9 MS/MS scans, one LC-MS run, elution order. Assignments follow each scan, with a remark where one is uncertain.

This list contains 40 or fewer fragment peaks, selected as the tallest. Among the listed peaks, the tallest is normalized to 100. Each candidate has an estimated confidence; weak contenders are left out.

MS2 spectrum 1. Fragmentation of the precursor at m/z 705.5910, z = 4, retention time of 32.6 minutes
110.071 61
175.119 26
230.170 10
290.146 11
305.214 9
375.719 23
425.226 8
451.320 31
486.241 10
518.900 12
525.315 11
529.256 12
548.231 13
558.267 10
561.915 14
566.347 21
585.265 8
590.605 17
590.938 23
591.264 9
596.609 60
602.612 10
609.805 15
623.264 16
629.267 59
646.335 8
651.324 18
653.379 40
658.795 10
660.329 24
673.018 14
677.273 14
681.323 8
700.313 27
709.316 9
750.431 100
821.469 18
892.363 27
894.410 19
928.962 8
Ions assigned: 451.320 [y1], 566.347 [y2], 653.379 [y3], 750.431 [y4], 375.719 [y4++], 821.469 [y5], 658.795 [b9++], 709.316 [b10++], 518.900 [b11+++], 561.915 [b12+++], 629.267 [b14+++], 585.265 [b8-H2O++], 609.805 [b9-H3PO4++], 660.329 [b10-H3PO4++], 700.313 [b10-H2O++], 894.410 [b14-H3PO4++], 110.071 [H immonium], 305.214 [tag ion]
Match: [+304.2071]-QRGS[+79.9663]ETGSETHESDLAPSDK[+304.2071]
Confidence in the match: low, 45%
Close rivals: [+304.2071]-QRGSETGS[+79.9663]ETHESDLAPSDK[+304.2071] - very low, 30%; [+304.2071]-QRGSET[+79.9663]GSETHESDLAPSDK[+304.2071] - very low, 20%
Species: Homo sapiens | Measured neutral mass: 2818.335 Da

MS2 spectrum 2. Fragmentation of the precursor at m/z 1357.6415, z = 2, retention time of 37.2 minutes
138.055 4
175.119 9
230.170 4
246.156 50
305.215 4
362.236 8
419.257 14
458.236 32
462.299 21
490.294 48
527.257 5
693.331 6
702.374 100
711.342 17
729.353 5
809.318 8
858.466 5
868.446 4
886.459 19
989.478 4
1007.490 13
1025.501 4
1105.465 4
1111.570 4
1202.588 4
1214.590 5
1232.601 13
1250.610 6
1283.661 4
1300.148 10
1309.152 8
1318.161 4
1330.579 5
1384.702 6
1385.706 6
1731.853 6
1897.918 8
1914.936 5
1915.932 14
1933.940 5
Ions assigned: 175.119 [y1], 246.156 [y2], 458.236 [y4], 809.318 [y7], 1105.465 [y10], 1330.579 [y13], 362.236 [b1], 419.257 [b2], 490.294 [b3], 702.374 [b5], 886.459 [b7], 1111.570 [b10], 1283.661 [b12], 1384.702 [b13], 527.257 [y5-H3PO4], 711.342 [y7-H3PO4], 1007.490 [y10-H3PO4], 1232.601 [y13-H3PO4], 1914.936 [y21-H3PO4], 868.446 [b7-H2O], 462.299 [a3], 858.466 [a7], 305.215 [tag ion], 1385.706 [b13 13C]
Match: [+304.2071]-GGAPDPSPGATATPGAPAQPSS[+79.9663]PDAR
Confidence in the match: high, 98%
PTMs: a TMTpro tag on the N-terminus and phosphorylation on S22 | Formula: C105[13C]7H178N31[15N]2O43P | Error: +0.6 ppm | Bonds covered: 13 of 25 | Species: Homo sapiens | Measured neutral mass: 2713.268 Da

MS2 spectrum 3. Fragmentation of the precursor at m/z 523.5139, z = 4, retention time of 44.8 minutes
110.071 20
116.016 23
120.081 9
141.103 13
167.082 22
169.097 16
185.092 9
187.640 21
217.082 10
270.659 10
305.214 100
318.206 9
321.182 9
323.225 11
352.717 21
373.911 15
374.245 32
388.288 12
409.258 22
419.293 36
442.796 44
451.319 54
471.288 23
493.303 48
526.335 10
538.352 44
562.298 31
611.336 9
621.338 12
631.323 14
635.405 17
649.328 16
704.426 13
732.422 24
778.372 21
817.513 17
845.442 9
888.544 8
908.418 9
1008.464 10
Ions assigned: 451.319 [y1], 538.352 [y2], 635.405 [y3], 318.206 [y3++], 562.298 [b2], 649.328 [b3], 778.372 [b4], 1008.464 [b6], 704.426 [y4-H3PO4], 352.717 [y4-H3PO4++], 817.513 [y5-H3PO4], 409.258 [y5-H3PO4++], 888.544 [y6-H3PO4], 493.303 [y7-H3PO4++], 631.323 [b3-H2O], 621.338 [a3], 141.103 [PA-CO internal], 167.082 [PS-H2O internal], 169.097 [PA internal], 185.092 [PS internal], 217.082 [SE internal], 305.214 [tag ion]
Match: [+304.2071]-PC[+57.0215]SEETPAIS[+79.9663]PSK[+304.2071]
Confidence in the match: high, 99%
PTMs: a TMTpro tag on the N-terminus, carbamidomethylation on C2, phosphorylation on S10 and a TMTpro tag on K13 | Formula: C74[13C]14H146N17[15N]4O32PS | Error: +0.6 ppm | Bonds covered: 7 of 12 | Species: Homo sapiens | Measured neutral mass: 2090.026 Da

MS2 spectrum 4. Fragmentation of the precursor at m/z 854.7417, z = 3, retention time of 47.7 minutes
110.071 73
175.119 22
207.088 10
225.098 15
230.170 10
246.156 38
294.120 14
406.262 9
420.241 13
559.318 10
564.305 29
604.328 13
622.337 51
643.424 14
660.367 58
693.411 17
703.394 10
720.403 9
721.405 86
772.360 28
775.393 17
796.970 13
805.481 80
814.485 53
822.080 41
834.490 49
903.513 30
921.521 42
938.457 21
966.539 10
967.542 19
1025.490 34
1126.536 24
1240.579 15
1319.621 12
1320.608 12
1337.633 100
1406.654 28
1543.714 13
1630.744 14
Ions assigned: 175.119 [y1], 246.156 [y2], 559.318 [y5], 660.367 [y6], 775.393 [y7], 938.457 [y8], 1025.490 [y9], 1126.536 [y10], 1240.579 [y11], 1337.633 [y12], 420.241 [b1], 622.337 [b3], 721.405 [b4], 834.490 [b5], 921.521 [b6], 1319.621 [y12-H2O], 1320.608 [y12-NH3], 1406.654 [y13-H3PO4], 1543.714 [y14-H3PO4], 772.360 [y14-H3PO4++], 1630.744 [y15-H3PO4], 604.328 [b3-H2O], 703.394 [b4-H2O], 903.513 [b6-H2O], 564.305 [b8-H3PO4++], 693.411 [a4], 822.080 [parent-H3PO4+++], 207.088 [SH-H2O internal], 225.098 [SH internal], 110.071 [H immonium]
Match: [+304.2071]-DTTVISHS[+79.9663]PNTSYDTALEAR
Confidence in the match: high, 99%
PTMs: a TMTpro tag on the N-terminus and phosphorylation on S8 | Formula: C99[13C]7H170N27[15N]2O42P | Error: +2.4 ppm | Bonds covered: 15 of 19 | Species: Homo sapiens | Measured neutral mass: 2561.203 Da

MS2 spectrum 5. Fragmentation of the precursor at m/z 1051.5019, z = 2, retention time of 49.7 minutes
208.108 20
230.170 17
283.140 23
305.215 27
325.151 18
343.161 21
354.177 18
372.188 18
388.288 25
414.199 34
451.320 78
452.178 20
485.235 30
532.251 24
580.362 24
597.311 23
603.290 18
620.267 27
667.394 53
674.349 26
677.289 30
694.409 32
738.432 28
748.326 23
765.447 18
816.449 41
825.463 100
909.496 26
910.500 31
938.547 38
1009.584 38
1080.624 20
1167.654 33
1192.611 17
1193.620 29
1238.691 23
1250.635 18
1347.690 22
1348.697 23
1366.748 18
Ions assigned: 451.320 [y1], 580.362 [y2], 667.394 [y3], 738.432 [y4], 825.463 [y5], 938.547 [y6], 1009.584 [y7], 1080.624 [y8], 1167.654 [y9], 1238.691 [y10], 1366.748 [y12], 816.449 [y15++], 305.215 [tag ion]
Match: [+42.0106]-SSSS[+79.9663]PPAGAASAAISASEK[+304.2071]
Confidence in the match: medium, 65%
Close rivals: [+42.0106]-SS[+79.9663]SSPPAGAASAAISASEK[+304.2071] - very low, 15%; [+42.0106]-SSS[+79.9663]SPPAGAASAAISASEK[+304.2071] - very low, 10%; [+42.0106]-S[+79.9663]SSSPPAGAASAAISASEK[+304.2071] - very low, 5%
Species: Homo sapiens | Measured neutral mass: 2100.989 Da

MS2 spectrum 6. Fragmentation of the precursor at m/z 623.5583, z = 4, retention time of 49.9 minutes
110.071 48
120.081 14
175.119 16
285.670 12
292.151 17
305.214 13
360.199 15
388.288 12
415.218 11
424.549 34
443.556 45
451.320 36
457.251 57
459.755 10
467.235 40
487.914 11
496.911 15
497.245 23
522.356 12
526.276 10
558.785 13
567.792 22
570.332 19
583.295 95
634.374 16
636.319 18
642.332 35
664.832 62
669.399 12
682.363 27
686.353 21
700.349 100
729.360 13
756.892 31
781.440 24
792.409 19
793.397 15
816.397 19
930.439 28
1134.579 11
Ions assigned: 175.119 [y1], 360.199 [y4], 457.251 [y5], 634.374 [b3], 781.440 [b4], 459.755 [b5++], 1134.579 [b7], 567.792 [b7++], 636.319 [b8++], 424.549 [b8+++], 664.832 [b9++], 443.556 [b9+++], 700.349 [b10++], 467.235 [b10+++], 756.892 [b11++], 792.409 [b12++], 526.276 [y6-H3PO4], 583.295 [y7-H3PO4], 292.151 [y7-H3PO4++], 682.363 [y8-H3PO4], 558.785 [b7-H2O++], 110.071 [H immonium], 120.081 [F immonium], 305.214 [tag ion]
Match: [+304.2071]-ESLFHSEHGALAQVGS[+79.9663]PGAGR
Confidence in the match: high, 99%
PTMs: a TMTpro tag on the N-terminus and phosphorylation on S16 | Formula: C98[13C]7H165N30[15N]2O36P | Error: +2.5 ppm | Bonds covered: 12 of 20 | Species: Homo sapiens | Measured neutral mass: 2490.204 Da

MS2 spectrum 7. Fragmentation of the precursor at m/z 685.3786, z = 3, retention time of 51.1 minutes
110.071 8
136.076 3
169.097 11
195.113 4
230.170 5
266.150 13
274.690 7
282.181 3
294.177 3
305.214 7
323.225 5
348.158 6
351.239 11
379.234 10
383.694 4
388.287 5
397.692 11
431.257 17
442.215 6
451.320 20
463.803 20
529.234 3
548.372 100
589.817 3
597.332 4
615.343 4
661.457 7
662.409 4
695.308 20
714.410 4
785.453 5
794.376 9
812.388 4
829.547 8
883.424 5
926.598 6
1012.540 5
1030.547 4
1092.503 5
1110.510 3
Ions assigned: 451.320 [y1], 548.372 [y2], 274.690 [y2++], 661.457 [y3], 829.547 [y5], 926.598 [y6], 463.803 [y6++], 529.234 [b2], 812.388 [b5], 883.424 [b6], 431.257 [b2-H3PO4], 615.343 [b4-H3PO4], 695.308 [b4-H2O], 714.410 [b5-H3PO4], 794.376 [b5-H2O], 785.453 [b6-H3PO4], 1030.547 [b9-H3PO4], 1110.510 [b9-H2O], 169.097 [PA internal], 195.113 [PP internal], 266.150 [PPA internal], 282.181 [PAI internal], 379.234 [PPAI internal], 305.214 [tag ion]
Match: [+304.2071]-GS[+79.9663]PSVAASSPPAIPK[+304.2071]
Confidence in the match: high, 99%
PTMs: a TMTpro tag on the N-terminus, phosphorylation on S2 and a TMTpro tag on K15 | Formula: C76[13C]14H151N18[15N]4O29P | Error: +1.6 ppm | Bonds covered: 8 of 14 | Species: Homo sapiens | Measured neutral mass: 2053.114 Da

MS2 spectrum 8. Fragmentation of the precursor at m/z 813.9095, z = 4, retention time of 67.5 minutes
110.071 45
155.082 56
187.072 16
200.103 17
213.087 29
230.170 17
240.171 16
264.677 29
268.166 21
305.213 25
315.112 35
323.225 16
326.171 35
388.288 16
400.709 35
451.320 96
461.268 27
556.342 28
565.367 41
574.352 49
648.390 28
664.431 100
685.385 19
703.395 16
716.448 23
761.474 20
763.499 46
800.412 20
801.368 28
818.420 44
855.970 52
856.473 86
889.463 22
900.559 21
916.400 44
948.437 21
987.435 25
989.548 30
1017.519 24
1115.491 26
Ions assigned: 451.320 [y1], 565.367 [y2], 664.431 [y3], 763.499 [y4], 900.559 [y5], 855.970 [y12++], 989.548 [y15++], 801.368 [b4], 916.400 [b5], 987.435 [b6], 1115.491 [b7], 461.268 [b2-H3PO4], 574.352 [b3-H3PO4], 703.395 [b4-H3PO4], 818.420 [b5-H3PO4], 889.463 [b6-H3PO4], 1017.519 [b7-H3PO4], 155.082 [PG internal], 187.072 [DA internal], 200.103 [AQ internal], 213.087 [PD internal], 268.166 [PGL internal], 315.112 [C[+57.0215]PG internal], 326.171 [LPD internal], 110.071 [H immonium], 305.213 [tag ion], 856.473 [y12++ 13C]
Match: [+304.2071]-SS[+79.9663]IEDAQC[+57.0215]PGLPDLIEENHVVNK[+304.2071]
Confidence in the match: medium, 75%
Close rivals: [+304.2071]-S[+79.9663]SIEDAQC[+57.0215]PGLPDLIEENHVVNK[+304.2071] - very low, 25%
Species: Homo sapiens | Measured neutral mass: 3251.609 Da

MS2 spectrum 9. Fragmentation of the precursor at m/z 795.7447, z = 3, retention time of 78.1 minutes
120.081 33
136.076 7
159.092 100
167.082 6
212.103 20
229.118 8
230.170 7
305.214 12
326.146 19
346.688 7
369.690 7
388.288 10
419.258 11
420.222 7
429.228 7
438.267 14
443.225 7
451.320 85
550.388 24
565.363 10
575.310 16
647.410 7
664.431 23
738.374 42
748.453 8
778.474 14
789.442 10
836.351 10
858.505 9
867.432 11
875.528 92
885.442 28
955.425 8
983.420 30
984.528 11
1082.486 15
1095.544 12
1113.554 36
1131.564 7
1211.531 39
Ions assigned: 451.320 [y1], 550.388 [y2], 664.431 [y3], 778.474 [y4], 875.528 [y5], 438.267 [y5++], 419.258 [b1], 836.351 [b4], 983.420 [b5], 1082.486 [b6], 1211.531 [b7], 647.410 [y3-NH3], 858.505 [y5-NH3], 575.310 [b3-H3PO4], 738.374 [b4-H3PO4], 885.442 [b5-H3PO4], 1113.554 [b7-H3PO4], 955.425 [a5], 212.103 [PN internal], 229.118 [VE internal], 326.146 [PNN internal], 120.081 [F immonium], 136.076 [Y immonium], 159.092 [W immonium], 305.214 [tag ion]
Match: [+304.2071]-NS[+79.9663]SYFVEWIPNNVK[+304.2071]
Confidence in the match: low, 50%
Close rivals: [+304.2071]-NSS[+79.9663]YFVEWIPNNVK[+304.2071] - low, 50%
Measured neutral mass: 2384.212 Da

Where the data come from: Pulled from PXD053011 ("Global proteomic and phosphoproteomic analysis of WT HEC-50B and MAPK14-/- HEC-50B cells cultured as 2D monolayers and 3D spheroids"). Material from Homo sapiens was analysed. The proteins underwent trypsin digestion. Mass spectrometer Orbitrap Exploris 480, fragmentation HCD.